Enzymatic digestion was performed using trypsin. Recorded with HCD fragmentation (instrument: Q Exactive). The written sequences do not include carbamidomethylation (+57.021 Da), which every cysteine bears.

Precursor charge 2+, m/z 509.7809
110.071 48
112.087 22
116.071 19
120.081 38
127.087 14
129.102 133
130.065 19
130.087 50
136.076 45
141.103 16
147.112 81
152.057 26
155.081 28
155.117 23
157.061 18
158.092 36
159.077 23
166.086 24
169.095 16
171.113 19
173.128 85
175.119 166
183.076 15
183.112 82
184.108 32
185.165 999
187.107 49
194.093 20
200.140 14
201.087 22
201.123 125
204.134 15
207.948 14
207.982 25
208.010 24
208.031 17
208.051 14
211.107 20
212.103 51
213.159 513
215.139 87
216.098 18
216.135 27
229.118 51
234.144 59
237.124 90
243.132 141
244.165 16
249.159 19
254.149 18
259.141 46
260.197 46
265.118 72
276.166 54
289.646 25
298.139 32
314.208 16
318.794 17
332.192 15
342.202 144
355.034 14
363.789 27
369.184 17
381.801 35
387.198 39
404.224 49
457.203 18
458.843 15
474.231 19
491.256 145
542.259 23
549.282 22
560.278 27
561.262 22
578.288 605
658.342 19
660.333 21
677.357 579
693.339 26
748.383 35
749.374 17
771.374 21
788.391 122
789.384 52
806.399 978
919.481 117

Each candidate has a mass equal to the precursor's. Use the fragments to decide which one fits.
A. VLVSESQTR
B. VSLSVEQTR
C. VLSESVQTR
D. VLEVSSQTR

Candidate D.

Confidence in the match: very high
Ions assigned:
imm. R-NH3	112.087
y1-NH3	158.092
internal-VS-H2O	169.095
y1	175.119
a2	185.165
internal-VS	187.107
internal-EV-CO	201.123
internal-EV-H2O	211.107
b2	213.159
internal-LE-CO	215.139
internal-SQ	216.098
internal-EV	229.118
y4-H2O(2+)	237.124
internal-LE	243.132
y2-NH3	259.141
y2	276.166
y5(2+)	289.646
a3	314.208
b3	342.202
y3-NH3	387.198
y3	404.224
y4-NH3	474.231
y4	491.256
y5-H2O	560.278
y5-NH3	561.262
y5	578.288
y6-NH3	660.333
y6	677.357
y7-H2O	788.391
y7	806.399
y8	919.481